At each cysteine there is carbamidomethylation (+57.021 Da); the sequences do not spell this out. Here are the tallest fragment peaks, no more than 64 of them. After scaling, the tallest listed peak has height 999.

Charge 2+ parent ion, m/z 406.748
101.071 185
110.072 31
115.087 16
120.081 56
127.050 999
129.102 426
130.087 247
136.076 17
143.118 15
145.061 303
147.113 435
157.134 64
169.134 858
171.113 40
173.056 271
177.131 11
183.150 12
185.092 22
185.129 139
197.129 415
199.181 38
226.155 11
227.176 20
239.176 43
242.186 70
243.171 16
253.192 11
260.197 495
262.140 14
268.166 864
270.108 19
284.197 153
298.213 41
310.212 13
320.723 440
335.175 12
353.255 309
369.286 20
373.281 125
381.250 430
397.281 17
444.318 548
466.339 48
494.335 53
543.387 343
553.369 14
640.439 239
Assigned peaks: y1 +K = 147.113, y2 +L = 260.197, y3 +I = 373.281, y4 +A = 444.318, y5 +V = 543.387, y6 +P = 640.439, y6++ = 320.723, b2 +GD = 173.056, b3 +P = 270.108, y1-H2O = 129.102, y1-NH3 = 130.087, y2-H2O = 242.186, y2-NH3 = 243.171, a2 = 145.061, int(PVA) = 268.166, int(VAI) = 284.197, int(AIL) = 298.213, int(PVAI) = 381.250, int(VAIL) = 397.281, int(PVAIL) = 494.335
Top candidate: GDPVAILK (confidence 0.99)
Calculated monoisotopic mass: 811.4804 Da
Explained intensity: 62%
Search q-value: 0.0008
Observed mass: 811.481 Da
Residues the ladder does not order: G1-D2

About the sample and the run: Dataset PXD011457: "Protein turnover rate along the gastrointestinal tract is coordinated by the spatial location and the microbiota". Species of origin: Mus musculus. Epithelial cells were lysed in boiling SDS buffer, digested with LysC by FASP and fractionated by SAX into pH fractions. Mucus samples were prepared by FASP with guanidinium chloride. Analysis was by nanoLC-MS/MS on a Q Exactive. Sample conditions: fraction: SAX fraction pH 11. Fragmentation by HCD.